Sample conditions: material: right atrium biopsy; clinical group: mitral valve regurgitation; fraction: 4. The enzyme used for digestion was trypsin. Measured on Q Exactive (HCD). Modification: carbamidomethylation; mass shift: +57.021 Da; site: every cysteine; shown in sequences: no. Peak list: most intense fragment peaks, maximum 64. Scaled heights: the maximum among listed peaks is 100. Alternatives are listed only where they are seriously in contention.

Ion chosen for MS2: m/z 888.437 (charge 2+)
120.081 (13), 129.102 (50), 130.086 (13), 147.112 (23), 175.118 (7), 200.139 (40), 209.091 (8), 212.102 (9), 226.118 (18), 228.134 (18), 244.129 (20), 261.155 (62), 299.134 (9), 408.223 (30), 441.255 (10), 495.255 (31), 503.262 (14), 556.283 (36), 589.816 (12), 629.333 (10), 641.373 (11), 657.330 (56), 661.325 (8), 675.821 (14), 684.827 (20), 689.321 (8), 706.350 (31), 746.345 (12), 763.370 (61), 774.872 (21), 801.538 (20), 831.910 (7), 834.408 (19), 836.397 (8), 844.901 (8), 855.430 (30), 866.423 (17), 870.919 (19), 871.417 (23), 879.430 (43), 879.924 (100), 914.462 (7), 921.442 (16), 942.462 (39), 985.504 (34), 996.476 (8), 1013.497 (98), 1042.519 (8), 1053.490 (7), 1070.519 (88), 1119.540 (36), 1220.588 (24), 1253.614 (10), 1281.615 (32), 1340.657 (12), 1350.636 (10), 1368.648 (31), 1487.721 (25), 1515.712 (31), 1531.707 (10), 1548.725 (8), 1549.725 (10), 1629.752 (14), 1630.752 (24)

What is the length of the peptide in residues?
17 residues in total.

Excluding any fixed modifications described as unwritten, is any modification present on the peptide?
Nope.

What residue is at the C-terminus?
K, lysine.

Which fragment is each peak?
y1 +K 147.112
y2 +N 261.155
y3 +F 408.223
y4 +S 495.255
y6 +PN 706.350
y7 +G 763.370
y8 +A 834.408
y9 +S 921.442
y11 +PT 1119.540
y12 +T 1220.588
y15 +GRD 1548.725
y15++ 774.872
b2 +NI 228.134
b4 +GR 441.255
b5 +D 556.283
b6 +T 657.330
b8 +PT 855.430
b9 +S 942.462
b10 +A 1013.497
b11 +G 1070.519
b13 +PN 1281.615
b14 +S 1368.648
b14++ 684.827
b15 +F 1515.712
b16 +N 1629.752
y1-H2O 129.102
y1-NH3 130.086
y2-NH3 244.129
y6-NH3 689.321
y7-NH3 746.345
y15-NH3 1531.707
b10-NH3 996.476
b11-NH3 1053.490
b14-H2O 1350.636
b14-H2O++ 675.821
a2 200.139
a6 629.333
a9 914.462
a10 985.504
a11 1042.519
a13 1253.614
a14 1340.657
a15 1487.721
parent-H2O++ 879.430
parent-NH3++ 879.924
int PN 212.102
int AGP 226.118
int PNS 299.134
Imm-F 120.081
y15 isotope 1549.725
b16 isotope 1630.752

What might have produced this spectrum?
#1 NIGRDTPTSAGPNSFNK (99%)

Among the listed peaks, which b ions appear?
b2, b4, b5, b6, b8, b9, b10, b11, b13, b14, b15 and b16.

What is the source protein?
PEST proteolytic signal-containing nuclear protein (PCNP, Q8WW12), residues 134 to 150.